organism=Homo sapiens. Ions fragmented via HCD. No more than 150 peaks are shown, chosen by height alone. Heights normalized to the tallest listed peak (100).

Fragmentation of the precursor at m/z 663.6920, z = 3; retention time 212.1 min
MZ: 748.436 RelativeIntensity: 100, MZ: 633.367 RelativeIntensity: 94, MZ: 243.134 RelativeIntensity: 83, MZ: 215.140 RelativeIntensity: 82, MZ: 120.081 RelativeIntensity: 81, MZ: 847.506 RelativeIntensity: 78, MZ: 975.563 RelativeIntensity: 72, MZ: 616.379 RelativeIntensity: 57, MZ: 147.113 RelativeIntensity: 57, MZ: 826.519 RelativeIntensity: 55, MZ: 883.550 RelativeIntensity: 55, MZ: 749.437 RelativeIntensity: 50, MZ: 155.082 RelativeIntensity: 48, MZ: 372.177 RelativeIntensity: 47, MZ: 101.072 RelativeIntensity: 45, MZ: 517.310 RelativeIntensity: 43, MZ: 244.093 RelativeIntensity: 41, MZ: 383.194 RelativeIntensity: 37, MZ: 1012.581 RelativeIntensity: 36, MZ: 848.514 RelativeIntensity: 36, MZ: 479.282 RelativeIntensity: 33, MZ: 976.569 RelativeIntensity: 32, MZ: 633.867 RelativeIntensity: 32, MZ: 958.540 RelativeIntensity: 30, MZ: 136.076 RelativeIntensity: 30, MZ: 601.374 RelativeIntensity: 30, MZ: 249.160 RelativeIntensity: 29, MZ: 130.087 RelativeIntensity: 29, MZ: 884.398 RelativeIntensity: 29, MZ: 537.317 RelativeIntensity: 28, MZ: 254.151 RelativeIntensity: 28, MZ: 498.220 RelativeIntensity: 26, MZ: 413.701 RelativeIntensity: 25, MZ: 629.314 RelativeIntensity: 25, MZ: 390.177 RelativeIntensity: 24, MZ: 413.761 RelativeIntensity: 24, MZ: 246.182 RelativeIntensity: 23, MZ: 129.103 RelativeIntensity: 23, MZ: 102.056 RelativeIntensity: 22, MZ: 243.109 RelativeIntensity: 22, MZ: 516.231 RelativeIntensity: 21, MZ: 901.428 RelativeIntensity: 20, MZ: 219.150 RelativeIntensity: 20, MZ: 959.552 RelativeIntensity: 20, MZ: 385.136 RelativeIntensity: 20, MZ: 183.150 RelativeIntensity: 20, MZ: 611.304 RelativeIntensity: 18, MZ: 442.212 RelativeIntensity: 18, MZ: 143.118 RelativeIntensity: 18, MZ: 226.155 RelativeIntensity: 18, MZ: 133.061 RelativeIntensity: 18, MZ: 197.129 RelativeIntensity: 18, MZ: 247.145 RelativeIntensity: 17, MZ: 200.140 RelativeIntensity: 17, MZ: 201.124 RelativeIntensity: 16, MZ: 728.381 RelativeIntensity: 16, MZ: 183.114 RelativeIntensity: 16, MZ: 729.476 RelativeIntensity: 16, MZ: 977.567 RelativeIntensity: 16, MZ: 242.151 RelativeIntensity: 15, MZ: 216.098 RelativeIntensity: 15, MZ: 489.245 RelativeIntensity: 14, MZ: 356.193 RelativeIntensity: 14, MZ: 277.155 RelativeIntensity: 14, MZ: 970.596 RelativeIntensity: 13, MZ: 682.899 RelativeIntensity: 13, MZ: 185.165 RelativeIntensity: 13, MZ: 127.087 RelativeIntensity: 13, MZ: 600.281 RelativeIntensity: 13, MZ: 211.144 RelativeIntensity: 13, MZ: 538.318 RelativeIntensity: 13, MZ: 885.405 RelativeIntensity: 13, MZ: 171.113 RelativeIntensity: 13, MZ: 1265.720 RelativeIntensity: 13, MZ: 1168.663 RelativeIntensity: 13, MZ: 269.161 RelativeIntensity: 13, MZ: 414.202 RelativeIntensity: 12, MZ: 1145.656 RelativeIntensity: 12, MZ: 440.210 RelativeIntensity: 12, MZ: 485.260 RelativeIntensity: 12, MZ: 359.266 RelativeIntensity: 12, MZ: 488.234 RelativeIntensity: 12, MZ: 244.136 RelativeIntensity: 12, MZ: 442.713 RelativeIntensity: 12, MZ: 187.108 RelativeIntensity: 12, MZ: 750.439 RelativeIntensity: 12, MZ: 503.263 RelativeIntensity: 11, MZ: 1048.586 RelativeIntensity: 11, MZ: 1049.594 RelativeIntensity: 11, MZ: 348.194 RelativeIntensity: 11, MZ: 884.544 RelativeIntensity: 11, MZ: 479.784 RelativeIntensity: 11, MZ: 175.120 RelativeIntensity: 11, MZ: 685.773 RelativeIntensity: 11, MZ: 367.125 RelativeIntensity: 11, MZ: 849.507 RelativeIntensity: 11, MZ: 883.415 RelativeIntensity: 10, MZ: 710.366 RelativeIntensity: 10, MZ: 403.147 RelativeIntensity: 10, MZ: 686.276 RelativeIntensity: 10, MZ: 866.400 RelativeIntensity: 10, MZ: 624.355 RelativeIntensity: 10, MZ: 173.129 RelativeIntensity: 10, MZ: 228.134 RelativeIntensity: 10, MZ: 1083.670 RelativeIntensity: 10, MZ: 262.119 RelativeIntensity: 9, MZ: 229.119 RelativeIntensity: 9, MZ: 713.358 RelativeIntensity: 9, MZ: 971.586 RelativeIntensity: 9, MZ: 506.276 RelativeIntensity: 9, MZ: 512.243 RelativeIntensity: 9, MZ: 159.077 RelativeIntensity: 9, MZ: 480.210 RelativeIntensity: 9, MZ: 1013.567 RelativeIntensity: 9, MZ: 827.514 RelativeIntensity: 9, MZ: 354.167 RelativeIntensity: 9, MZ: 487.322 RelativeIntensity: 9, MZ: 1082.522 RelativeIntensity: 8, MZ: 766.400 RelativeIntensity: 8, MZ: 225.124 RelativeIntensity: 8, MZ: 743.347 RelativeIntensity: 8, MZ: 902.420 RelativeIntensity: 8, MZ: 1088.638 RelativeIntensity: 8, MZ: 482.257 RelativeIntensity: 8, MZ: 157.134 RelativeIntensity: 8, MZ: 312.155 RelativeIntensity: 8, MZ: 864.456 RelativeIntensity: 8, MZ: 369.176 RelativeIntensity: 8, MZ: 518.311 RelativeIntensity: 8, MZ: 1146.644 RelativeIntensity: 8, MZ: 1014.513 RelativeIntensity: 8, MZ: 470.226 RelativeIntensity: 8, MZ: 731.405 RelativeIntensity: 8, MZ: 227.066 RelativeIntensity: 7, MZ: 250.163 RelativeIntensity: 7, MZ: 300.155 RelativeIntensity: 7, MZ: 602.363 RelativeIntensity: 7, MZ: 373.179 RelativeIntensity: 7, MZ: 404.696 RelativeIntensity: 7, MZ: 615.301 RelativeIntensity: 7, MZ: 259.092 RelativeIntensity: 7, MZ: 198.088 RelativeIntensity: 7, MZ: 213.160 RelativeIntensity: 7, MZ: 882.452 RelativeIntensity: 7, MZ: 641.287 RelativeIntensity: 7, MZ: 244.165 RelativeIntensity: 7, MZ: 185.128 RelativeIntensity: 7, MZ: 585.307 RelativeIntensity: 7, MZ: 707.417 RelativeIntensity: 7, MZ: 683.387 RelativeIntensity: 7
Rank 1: LEELGSNTGIQVFNQIVK
Probability: 99%
Formula: C88H145N23O29 | Calculated mass: 1988.0579 Da | Protein match: Glia-derived nexin (SERPINE2, P07093) | Protein positions: 27-44 | Organism: Homo sapiens | Measured neutral mass: 1988.054 Da | Stretches of unproven order: L1-E2, G5-S6, N7-G9
Fragment ions:
* 147.113 = y1+
* 246.182 = y2+
* 359.266 = y3+
* 487.322 = y4+
* 244.165 = y4++
* 601.374 = y5+
* 748.436 = y6+
* 847.506 = y7+
* 975.563 = y8+
* 1088.638 = y9+
* 243.134 = b2+
* 372.177 = b3+
* 485.260 = b4+
* 629.314 = b6+
* 901.428 = b9+
* 1014.513 = b10+
* 129.103 = y1-H2O+
* 130.087 = y1-NH3+
* 731.405 = y6-NH3+
* 958.540 = y8-NH3+
* 225.124 = b2-H2O+
* 354.167 = b3-H2O+
* 611.304 = b6-H2O+
* 883.415 = b9-H2O+
* 884.398 = b9-NH3+
* 215.140 = a2+
* 300.155 = internal ELG
* 356.193 = internal NQI
* 390.177 = internal FNQ
* 489.245 = internal QVFN
* 503.263 = internal FNQI
* 101.072 = immonium Q
* 102.056 = immonium E
* 120.081 = immonium F
* 244.136 = b2+ iso1
* 373.179 = b3+ iso1
* 749.437 = y6+ iso1
* 750.439 = y6+ iso2
* 848.514 = y7+ iso1
* 885.405 = b9-NH3+ iso1
* 976.569 = y8+ iso1
* 977.567 = y8+ iso2